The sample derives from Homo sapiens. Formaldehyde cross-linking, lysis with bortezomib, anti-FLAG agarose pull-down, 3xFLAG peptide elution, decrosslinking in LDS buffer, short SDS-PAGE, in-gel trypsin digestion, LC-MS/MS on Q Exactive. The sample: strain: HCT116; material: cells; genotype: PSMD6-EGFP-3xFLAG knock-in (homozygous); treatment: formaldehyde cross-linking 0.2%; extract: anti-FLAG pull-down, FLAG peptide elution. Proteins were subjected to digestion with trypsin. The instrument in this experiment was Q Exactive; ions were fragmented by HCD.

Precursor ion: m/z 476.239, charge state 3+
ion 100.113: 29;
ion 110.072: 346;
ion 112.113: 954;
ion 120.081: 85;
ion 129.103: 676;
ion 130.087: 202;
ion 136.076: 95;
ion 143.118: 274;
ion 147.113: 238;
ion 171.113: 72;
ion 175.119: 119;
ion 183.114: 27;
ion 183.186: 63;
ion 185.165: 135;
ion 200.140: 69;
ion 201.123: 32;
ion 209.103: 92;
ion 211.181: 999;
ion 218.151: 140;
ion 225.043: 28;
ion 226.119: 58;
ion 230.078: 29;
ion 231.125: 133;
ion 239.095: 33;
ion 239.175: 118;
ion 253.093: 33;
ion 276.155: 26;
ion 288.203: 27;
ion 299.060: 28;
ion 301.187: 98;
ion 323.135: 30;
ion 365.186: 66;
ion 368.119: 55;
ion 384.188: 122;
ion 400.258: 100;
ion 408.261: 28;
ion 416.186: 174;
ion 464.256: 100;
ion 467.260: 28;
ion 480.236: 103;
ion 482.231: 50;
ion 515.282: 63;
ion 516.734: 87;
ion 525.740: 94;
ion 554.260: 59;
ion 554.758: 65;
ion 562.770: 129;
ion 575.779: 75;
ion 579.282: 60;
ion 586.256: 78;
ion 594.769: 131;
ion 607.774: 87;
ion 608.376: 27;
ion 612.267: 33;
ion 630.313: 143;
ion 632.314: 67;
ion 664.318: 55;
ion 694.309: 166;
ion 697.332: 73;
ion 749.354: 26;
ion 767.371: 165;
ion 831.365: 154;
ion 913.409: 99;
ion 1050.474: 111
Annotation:
147.11 → y1
218.15 → y2
365.19 → y3
464.26 → y4
579.28 → y5
694.31 → y6
831.37 → y7
416.19 → y7++
480.24 → y8++
594.77 → y10++
239.18 → b2
482.23 → b8++
129.10 → y1-H2O
130.09 → y1-NH3
200.14 → y2-H2O
201.12 → y2-NH3
301.19 → y3-CH4SO
400.26 → y4-CH4SO
515.28 → y5-CH4SO
630.31 → y6-CH4SO
767.37 → y7-CH4SO
384.19 → y7-CH4SO++
562.77 → y10-CH4SO++
586.26 → y10-NH3++
211.18 → a2
368.12 → int. HDD
110.07 → H immonium
Suggested sequence: (+26)-VINDKHDDVM(ox)AK
Certainty: 75%
Other possibilities: n/a
Observed mass: 1425.695 Da